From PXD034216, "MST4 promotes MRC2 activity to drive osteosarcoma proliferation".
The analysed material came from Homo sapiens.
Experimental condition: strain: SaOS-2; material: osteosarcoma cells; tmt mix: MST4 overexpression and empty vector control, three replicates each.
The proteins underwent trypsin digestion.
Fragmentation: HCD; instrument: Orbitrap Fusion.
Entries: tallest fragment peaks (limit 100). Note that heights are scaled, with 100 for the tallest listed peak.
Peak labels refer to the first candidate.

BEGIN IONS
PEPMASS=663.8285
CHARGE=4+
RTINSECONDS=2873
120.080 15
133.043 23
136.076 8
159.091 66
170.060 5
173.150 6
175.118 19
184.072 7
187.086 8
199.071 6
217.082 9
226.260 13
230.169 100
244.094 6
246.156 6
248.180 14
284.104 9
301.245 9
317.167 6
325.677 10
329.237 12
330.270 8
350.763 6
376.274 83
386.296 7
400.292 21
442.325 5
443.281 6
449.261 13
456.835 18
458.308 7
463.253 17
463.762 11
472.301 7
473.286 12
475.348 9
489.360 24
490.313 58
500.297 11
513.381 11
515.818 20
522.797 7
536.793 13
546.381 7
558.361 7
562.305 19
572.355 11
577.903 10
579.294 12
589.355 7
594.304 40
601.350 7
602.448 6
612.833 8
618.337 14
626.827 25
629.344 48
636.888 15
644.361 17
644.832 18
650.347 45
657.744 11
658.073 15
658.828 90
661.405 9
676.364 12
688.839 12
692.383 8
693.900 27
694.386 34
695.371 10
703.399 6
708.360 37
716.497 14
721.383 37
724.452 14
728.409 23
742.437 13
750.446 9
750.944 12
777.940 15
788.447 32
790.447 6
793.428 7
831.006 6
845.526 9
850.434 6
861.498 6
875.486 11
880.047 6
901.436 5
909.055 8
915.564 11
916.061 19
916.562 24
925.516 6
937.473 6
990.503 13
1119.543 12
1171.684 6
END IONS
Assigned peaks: 376.274 is y1 | 490.313 is y2 | 650.347 is y3 | 325.677 is y3 2+ | 721.383 is y4 | 850.434 is y5 | 329.237 is b1 | 442.325 is b2 | 589.355 is b3 | 788.447 is b5 | 925.516 is b6 | 463.253 is b6 2+ | 536.793 is b7 2+ | 594.304 is b8 2+ | 658.828 is b9 2+ | 708.360 is b10 2+ | 473.286 is y2-NH3 | 317.167 is y3-NH3 2+ | 724.452 is b5-CH4SO | 301.245 is a1 | 120.080 is F immonium | 133.043 is C(cam) immonium | 159.091 is W immonium | 230.169 is tag ion
Best candidate: [+229.1629]-VLM[+15.9949]AQHFDEVWNSEAC[+57.0215]NK[+229.1629]
Estimated probability: 0.99
Mods: a TMT 6/10/11-plex tag on the N-terminus, oxidation on M3, carbamidomethylation on C16 and a TMT 6/10/11-plex tag on K18
Molecular formula: C110[13C]8H180N28[15N]2O35S2
Calculated monoisotopic mass: 2651.2878 Da
Backbone bonds with an ion: 14 of 17
From protein: ATP-dependent DNA helicase Q1 (RECQL, P46063)
Order not fixed by the main ion series: A4-Q5, W11-S13